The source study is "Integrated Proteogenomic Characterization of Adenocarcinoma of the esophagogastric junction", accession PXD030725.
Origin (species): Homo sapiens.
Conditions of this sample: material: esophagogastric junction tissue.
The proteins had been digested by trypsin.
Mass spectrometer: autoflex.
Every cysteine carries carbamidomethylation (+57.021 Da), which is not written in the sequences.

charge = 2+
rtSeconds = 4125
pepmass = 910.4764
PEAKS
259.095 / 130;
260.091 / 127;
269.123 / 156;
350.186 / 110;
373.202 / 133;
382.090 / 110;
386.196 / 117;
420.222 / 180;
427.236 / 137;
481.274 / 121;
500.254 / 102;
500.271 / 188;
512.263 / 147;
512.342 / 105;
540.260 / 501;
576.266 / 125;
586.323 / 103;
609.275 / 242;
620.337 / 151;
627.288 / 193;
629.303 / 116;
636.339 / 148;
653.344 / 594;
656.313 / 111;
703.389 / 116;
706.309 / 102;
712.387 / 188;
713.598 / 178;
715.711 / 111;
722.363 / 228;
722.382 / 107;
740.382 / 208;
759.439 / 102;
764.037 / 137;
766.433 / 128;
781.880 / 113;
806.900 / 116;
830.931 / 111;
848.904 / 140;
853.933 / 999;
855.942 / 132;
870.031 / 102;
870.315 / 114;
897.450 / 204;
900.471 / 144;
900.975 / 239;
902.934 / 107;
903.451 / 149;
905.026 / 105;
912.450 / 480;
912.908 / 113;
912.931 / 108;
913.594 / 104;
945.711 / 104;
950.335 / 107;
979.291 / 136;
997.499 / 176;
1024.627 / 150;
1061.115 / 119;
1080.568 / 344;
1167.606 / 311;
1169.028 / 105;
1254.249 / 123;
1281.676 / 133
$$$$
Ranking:
* IPEEALSPSYLTVCLK (confidence 0.90)
Calculated monoisotopic mass: 1818.9437 Da; Explained intensity: 33%; Cleavages seen: 6 of 15; Observed mass: 1818.938 Da
Ions assigned: 420.222 y3; 512.263 a5; 540.260 b5; 620.337 y5; 653.344 b6; 722.363 b7-18; 740.382 b7; 853.933 y15^2; 1080.568 y9; 1167.606 y10